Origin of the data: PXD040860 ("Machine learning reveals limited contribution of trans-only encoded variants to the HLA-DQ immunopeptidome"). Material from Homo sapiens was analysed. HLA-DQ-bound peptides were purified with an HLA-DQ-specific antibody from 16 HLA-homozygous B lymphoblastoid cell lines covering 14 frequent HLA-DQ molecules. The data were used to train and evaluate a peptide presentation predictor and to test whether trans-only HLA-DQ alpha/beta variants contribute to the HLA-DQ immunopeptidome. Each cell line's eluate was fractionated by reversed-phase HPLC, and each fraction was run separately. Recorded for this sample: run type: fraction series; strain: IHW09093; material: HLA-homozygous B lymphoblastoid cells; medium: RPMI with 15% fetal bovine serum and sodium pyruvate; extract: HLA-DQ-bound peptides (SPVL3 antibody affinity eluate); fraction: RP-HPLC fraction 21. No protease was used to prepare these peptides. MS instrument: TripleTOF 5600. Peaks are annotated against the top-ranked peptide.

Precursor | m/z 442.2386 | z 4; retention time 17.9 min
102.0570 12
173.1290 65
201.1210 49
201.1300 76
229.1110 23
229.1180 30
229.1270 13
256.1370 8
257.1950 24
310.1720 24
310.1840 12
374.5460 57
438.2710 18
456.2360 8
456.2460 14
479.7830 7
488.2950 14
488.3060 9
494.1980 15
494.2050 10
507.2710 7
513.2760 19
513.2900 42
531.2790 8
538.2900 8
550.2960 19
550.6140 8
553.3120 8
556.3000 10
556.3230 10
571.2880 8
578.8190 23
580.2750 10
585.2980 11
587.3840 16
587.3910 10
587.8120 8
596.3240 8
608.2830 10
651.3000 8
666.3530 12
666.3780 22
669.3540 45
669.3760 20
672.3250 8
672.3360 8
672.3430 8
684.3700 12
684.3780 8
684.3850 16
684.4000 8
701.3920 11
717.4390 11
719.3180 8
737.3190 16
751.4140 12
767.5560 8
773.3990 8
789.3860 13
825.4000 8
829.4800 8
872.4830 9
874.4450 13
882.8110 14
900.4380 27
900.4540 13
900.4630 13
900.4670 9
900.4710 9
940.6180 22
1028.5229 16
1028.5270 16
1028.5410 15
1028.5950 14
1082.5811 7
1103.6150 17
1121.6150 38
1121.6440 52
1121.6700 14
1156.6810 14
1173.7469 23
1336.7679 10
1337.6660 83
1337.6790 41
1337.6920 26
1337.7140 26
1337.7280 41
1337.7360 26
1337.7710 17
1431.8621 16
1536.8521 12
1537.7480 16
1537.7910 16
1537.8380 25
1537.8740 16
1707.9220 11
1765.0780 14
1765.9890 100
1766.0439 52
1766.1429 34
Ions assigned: y2 310.1720, y3 438.2710, y4 553.3120, y5 666.3780, y9 1121.6440, y9^3 374.5460, y11 1337.7140, y11^2 669.3540, y13 1537.8380, y13^3 513.2760, y14^3 556.3000, b2 229.1180, y9-H2O 1103.6150, y14-NH3^2 825.4000, b10-H2O 1082.5811, a2 201.1210, immonium E 102.0570
Proposed sequence: VESITDIRADIDKKY (secure, 99%)
Modified residues: none | Calculated monoisotopic mass: 1764.9258 Da | Mass error: -0.3 ppm | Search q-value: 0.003 | Organism: Homo sapiens | Observed mass: 1764.925 Da